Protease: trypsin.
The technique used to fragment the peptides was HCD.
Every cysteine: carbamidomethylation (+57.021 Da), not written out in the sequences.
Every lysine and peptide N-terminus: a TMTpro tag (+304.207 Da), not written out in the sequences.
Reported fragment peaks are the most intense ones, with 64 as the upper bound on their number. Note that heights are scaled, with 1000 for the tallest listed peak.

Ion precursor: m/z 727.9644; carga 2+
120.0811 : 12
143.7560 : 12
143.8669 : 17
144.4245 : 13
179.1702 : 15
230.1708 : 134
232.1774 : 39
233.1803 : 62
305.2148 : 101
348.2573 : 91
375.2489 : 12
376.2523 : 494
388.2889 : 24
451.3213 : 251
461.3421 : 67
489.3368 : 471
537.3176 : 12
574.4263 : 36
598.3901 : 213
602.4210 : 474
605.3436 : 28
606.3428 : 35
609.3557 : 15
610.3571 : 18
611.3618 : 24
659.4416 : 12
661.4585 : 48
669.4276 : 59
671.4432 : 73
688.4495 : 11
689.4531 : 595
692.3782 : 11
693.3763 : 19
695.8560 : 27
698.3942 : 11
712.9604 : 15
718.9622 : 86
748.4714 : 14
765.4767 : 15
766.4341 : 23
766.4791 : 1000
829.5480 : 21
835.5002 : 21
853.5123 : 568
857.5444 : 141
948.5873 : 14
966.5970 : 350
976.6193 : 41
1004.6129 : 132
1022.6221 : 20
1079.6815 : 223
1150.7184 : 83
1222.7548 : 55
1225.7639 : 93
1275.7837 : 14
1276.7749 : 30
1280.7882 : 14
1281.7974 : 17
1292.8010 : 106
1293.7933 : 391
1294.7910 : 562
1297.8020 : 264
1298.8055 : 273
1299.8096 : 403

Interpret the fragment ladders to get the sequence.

The 2+ precursor at m/z 727.9644 corresponds to a neutral mass of 1453.914 Da.

y ions: C-terminus first, starting mass water plus a proton (19.018):
y1 451.3213: +432.3035 = K(+304.21)
y2 598.3901: +147.0688 = F
y3 669.4276: +71.0375 = A
y4 766.4791: +97.0515 = P
y5 853.5123: +87.0332 = S
y6 966.5970: +113.0847 = L/I
y7 1079.6815: +113.0845 = L/I
Mass difference, last y ion to MH+: 375.24 = A with the terminal +304.21

b series, read from the N-terminus, beginning at a proton (1.007):
b1 376.2523: +375.2450 = A with the terminal +304.21
b2 489.3368: +113.0845 = L/I
b3 602.4210: +113.0842 = L/I
b4 689.4531: +87.0321 = S
b6 857.5444: +168.0913 = tentatively A + P, order unknown
b7 1004.6129: +147.0685 = F
From the final b ion to the whole peptide (MH+ minus water): 432.30 = K(+304.21)

Match = AILSPAFK, mass (calc.) = 1453.915 Da. Caveat: nothing in these steps tells L from I.

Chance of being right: 0.99
Ions assigned: y1 (451.3213), y2 (598.3901), y3 (669.4276), y4 (766.4791), y5 (853.5123), y6 (966.5970), y7 (1079.6815), b1 (376.2523), b2 (489.3368), b3 (602.4210), b4 (689.4531), b6 (857.5444), b7 (1004.6129), y4-H2O (748.4714), y5-H2O (835.5002), y6-H2O (948.5873), b4-H2O (671.4432), a1 (348.2573), a2 (461.3421), a3 (574.4263), a4 (661.4585), a6 (829.5480), a7 (976.6193), precursor-H2O++ (718.9622), Imm-F (120.0811), intact tag (305.2148)